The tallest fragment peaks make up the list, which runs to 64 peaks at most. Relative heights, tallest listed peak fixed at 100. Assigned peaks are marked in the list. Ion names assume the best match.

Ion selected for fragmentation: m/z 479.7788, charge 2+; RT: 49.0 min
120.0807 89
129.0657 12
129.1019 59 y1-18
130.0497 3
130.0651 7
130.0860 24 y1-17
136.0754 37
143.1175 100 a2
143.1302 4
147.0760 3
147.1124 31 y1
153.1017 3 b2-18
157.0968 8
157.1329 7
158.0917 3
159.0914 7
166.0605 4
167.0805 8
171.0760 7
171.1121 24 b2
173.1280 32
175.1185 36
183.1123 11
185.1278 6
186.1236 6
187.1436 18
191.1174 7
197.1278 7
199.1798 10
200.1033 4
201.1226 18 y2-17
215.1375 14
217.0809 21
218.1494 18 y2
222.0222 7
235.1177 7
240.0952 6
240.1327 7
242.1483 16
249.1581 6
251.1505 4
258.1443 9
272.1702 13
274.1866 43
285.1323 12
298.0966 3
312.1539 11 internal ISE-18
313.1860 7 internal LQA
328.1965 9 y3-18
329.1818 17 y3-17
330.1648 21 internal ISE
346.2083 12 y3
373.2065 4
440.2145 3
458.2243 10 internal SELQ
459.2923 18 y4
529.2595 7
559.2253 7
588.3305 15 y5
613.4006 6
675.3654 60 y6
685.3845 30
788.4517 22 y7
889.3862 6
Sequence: GIISELQAK (prob. 0.99)
Backbone bonds with an ion: 7 of 8
Protein: Folliculin (Flcn, Q8QZS3)
Organism: Mus musculus
Precursor neutral mass: 957.543 Da
Residues whose order the peaks leave open: G1-I2

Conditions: The analysed material came from Mus musculus. The sample: material: male germ cells; fraction: fraction 2. Cleaved with trypsin. Instrument used: Q Exactive HF. Fragmentation used: HCD.